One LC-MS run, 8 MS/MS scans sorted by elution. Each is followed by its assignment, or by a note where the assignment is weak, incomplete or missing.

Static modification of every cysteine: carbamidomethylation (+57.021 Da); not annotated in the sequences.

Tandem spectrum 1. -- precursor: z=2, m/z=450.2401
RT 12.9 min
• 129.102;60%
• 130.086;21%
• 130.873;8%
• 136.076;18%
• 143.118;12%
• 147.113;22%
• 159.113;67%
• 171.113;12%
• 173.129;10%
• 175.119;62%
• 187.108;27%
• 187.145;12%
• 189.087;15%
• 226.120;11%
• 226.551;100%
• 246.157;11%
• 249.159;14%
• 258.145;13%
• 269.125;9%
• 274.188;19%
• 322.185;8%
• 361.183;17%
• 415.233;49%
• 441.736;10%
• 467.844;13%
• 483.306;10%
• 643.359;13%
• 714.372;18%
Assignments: none made
Putative peptide: not identified

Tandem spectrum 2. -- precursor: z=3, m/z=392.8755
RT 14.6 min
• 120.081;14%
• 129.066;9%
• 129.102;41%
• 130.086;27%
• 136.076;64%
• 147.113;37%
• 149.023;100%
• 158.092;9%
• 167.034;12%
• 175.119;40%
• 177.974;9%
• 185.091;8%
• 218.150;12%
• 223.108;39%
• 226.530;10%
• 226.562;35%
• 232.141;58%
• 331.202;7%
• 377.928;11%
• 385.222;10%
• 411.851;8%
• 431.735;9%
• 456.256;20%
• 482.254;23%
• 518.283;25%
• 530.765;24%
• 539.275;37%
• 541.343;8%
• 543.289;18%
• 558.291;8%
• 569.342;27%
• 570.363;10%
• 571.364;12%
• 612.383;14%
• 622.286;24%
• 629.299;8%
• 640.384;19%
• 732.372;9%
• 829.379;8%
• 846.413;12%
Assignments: 175.12 [y1], 232.14 [y2], 543.29 [y5], 431.74 [y7++], 482.25 [y8++], 539.28 [y9++], 158.09 [y1-NH3], 530.77 [y9-NH3++], 136.08 [Imm-Y]
Putative peptide: VNTYRPVDGR (confidence 95%)
Molecular formula: C50H81N17O16
Theoretical neutral mass: 1175.6047 Da
Share of listed intensity explained: 32%
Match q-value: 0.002
Stretches of unproven order: Y4-R5, P6-D8

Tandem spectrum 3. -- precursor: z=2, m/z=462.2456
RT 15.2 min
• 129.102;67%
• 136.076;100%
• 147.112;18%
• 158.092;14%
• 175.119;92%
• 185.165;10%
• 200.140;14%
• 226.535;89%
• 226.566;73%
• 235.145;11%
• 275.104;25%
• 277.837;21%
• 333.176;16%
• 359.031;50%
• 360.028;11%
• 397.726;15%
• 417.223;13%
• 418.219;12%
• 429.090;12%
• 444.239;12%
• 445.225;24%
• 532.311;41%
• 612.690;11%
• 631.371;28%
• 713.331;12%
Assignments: none made
Putative peptide: not identified

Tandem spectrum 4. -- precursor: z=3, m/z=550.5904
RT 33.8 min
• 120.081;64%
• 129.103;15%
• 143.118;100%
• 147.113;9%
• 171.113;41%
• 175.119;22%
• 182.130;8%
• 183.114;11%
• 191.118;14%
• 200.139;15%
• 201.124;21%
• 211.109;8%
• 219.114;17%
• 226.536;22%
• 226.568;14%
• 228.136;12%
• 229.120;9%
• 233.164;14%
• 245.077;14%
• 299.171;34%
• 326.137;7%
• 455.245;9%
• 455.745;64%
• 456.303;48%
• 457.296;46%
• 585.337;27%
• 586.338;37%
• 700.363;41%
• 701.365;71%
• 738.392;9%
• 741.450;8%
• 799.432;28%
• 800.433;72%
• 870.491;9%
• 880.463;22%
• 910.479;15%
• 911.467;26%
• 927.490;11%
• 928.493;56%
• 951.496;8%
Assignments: 175.12 [y1], 233.16 [a2], 120.08 [Imm-F]
Putative peptide: LFSNGNKFDSSYDR (confidence 35%); alternatively another sequence or form (confidence 65%)
Likely co-fragmented peptide: AVQVDEPALR, charge 2, m/z 549.30; its peaks: 171.11 [b2], 299.17 [b3], 585.34 [y5], 700.36 [y6], 799.43 [y7], 927.49 [y8]

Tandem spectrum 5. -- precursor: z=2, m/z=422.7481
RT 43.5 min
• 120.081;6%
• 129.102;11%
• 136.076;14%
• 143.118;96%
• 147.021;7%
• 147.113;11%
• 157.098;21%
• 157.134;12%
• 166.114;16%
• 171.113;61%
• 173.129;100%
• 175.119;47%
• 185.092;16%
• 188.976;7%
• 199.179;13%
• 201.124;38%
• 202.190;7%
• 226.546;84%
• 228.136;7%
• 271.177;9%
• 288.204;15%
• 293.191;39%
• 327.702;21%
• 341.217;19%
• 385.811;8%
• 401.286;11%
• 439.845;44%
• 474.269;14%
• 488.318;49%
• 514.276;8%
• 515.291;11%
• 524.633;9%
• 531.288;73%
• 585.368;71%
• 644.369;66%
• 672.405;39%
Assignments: 175.12 [y1], 288.20 [y2], 474.27 [y4], 531.29 [y5], 644.37 [y6], 201.12 [b2], 271.18 [y2-NH3], 173.13 [a2]
Putative peptide: SLIGEGLR (confidence 55%); alternatively SLLGGIER (confidence 20%); alternatively SLLQDIR (confidence 5%); alternatively another sequence or form (confidence 20%)

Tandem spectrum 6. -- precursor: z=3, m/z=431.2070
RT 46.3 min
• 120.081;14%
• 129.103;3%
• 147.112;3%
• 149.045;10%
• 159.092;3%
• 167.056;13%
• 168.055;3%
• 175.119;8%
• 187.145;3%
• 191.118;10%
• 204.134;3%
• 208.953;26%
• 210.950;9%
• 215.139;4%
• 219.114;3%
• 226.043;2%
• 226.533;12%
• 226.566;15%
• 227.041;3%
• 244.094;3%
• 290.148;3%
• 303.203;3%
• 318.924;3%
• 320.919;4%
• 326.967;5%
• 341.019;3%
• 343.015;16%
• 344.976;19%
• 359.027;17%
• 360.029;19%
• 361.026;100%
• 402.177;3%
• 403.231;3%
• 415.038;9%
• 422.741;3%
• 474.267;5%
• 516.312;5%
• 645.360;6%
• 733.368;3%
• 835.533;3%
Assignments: 175.12 [y1], 290.15 [y2], 403.23 [y3], 733.37 [y6], 159.09 [Imm-W]
Putative peptide: GTDVWGWSLDR (confidence 55%); alternatively another sequence or form (confidence 45%)

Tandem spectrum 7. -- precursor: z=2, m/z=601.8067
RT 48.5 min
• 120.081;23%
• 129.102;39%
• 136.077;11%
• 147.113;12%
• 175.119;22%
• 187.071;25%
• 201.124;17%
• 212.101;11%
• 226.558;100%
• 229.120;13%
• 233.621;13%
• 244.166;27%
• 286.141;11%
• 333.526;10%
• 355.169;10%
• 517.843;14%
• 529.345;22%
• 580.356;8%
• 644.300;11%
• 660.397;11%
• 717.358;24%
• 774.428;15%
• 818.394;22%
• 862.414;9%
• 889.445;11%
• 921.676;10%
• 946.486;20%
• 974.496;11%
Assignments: 147.11 [y1], 717.36 [y6], 974.50 [y9], 229.12 [b2], 286.14 [b3], 129.10 [y1-H2O], 201.12 [a2]
Putative peptide: IDGVTPAEWSK (confidence 95%)
Molecular formula: C54H83N13O18
Theoretical neutral mass: 1201.5979 Da
Share of listed intensity explained: 24%
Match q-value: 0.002
Source protein: H/ACA ribonucleoprotein complex subunit CBF5 (FOMPIDRAFT_1046070, S8EGJ8)
Stretches of unproven order: I1-D2, V4-T5, P6-S10

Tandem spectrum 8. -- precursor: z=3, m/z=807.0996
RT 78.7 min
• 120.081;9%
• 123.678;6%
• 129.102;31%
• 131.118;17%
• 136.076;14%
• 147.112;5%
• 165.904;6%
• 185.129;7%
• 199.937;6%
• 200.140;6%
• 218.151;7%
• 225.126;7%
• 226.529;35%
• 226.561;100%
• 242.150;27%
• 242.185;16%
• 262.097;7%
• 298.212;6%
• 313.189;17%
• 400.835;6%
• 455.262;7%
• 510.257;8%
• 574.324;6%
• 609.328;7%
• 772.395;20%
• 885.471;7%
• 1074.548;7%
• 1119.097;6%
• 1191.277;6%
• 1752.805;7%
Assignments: 147.11 [y1], 218.15 [y2], 510.26 [y4], 609.33 [y5], 772.40 [y6], 885.47 [y7], 242.15 [b2], 313.19 [b3], 129.10 [y1-H2O], 200.14 [y2-H2O], 225.13 [b2-NH3], 298.21 [int. AIL], 136.08 [Imm-Y]
Putative peptide: LQAILKPDPDDLNTLYVYEAK (confidence 90%)
Molecular formula: C111H175N25O35
Theoretical neutral mass: 2418.2682 Da
Share of listed intensity explained: 39%
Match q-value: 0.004
Source protein: Nucleoporin Nup186/Nup192/Nup205 (FOMPIDRAFT_1019944, S8EYE5)
Stretches of unproven order: L1-Q2, I4-T14, Y18-E19

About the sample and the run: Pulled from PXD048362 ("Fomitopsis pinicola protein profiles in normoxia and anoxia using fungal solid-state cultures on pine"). The sample comes from Fomitopsis pinicola. The peptides result from digestion with trypsin. Mass spectrometer: Orbitrap Exploris 480.